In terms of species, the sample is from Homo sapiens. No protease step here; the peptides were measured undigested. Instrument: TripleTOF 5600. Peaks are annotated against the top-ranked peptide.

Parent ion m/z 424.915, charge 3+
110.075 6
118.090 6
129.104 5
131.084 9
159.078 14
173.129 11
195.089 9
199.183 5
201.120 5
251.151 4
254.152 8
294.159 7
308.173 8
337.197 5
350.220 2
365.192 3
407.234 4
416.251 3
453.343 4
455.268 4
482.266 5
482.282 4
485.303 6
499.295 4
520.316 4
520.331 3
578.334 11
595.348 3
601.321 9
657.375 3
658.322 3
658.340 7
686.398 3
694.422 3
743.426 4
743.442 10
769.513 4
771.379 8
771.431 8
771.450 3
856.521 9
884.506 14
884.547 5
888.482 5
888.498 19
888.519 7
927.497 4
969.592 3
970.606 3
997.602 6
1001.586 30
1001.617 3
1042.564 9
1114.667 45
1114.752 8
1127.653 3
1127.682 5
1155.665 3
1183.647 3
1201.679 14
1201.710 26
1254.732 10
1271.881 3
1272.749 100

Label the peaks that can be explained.
y(5)	482.266
y(6)	595.348
y(7)	694.422
y(8)(2+)	416.251
y(9)	888.498
y(10)	1001.586
y(11)	1114.667
y(12)	1201.710
b(2)	159.078
b(11)	1042.564
b(12)	1155.665
b(12)(2+)	578.334
b(3)-H2O	254.152
a(2)	131.084
internal-LGH	308.173
internal-HVI	350.220
internal-IHGG	365.192

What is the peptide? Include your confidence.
{"ASILGHVIHGGIV": "99%"}

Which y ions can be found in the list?
y5, y6, y7, y8, y9, y10, y11 and y12.

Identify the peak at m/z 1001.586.
The signal at m/z 1001.586 corresponds to y(10), namely the last 10 residues (LGHVIHGGIV), charge 1+.